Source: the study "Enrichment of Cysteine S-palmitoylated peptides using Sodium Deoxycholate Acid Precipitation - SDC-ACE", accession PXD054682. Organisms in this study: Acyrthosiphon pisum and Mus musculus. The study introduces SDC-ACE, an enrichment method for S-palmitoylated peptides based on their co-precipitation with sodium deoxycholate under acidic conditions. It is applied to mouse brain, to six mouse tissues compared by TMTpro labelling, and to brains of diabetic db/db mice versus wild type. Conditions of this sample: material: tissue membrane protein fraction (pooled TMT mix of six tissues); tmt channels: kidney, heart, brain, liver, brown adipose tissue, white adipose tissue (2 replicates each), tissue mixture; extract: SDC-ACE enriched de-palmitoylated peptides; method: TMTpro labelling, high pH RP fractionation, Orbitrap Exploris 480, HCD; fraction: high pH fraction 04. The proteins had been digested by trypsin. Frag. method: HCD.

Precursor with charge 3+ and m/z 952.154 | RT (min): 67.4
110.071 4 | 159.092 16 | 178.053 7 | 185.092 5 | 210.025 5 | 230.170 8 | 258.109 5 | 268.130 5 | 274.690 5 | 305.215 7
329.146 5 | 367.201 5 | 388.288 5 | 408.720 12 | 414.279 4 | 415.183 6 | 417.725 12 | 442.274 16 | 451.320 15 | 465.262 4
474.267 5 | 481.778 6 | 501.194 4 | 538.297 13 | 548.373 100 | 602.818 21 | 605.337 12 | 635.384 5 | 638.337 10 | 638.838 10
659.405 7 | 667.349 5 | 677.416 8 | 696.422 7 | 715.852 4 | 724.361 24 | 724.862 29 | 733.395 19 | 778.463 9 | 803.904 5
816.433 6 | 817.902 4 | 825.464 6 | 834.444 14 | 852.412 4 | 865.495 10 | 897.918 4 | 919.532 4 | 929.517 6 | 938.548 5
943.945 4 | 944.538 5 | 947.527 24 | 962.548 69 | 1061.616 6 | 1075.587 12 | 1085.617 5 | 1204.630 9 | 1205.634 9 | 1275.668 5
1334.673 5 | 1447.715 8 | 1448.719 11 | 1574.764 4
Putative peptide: [+304.2071]-HYQTIQEAGDWC[+57.0215]VPSTEPK[+304.2071]
Assignment confidence: firm
Modifications: a TMTpro tag on the N-terminus, carbamidomethylation on C12 and a TMTpro tag on K19 | Monoisotopic mass: 2853.4253 Da | Matched intensity: 86% | Bond coverage: 16 of 18 | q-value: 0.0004 | Source protein: [Pyruvate dehydrogenase (acetyl-transferring)] kinase isozyme 2, mitochondrial (Pdk2, Q9JK42) | Position in protein: 381-399 | Measured neutral mass: 2853.440 Da | Order not fixed by the main ion series: G9-D10, W11-C12
Peak labels:
mz,ion
451.32,y1
548.37,y2
274.69,y2++
677.42,y3
778.46,y4
865.50,y5
962.55,y6
481.78,y6++
1061.62,y7
442.27,b1
605.34,b2
733.40,b3
367.20,b3++
834.44,b4
417.73,b4++
947.53,b5
474.27,b5++
1075.59,b6
538.30,b6++
1204.63,b7
602.82,b7++
1275.67,b8
638.34,b8++
1447.72,b10
724.36,b10++
659.41,y3-H2O
944.54,y6-H2O
816.43,b4-H2O
408.72,b4-H2O++
929.52,b5-H2O
465.26,b5-H2O++
715.85,b10-NH3++
414.28,a1
919.53,a5
185.09,internal-PS
258.11,internal-QE
329.15,internal-QEA
415.18,internal-PSTE
110.07,imm H
159.09,imm W
305.22,tag ion
638.84,b8++ M+1
724.86,b10++ M+1
1205.63,b7 M+1
1448.72,b10 M+1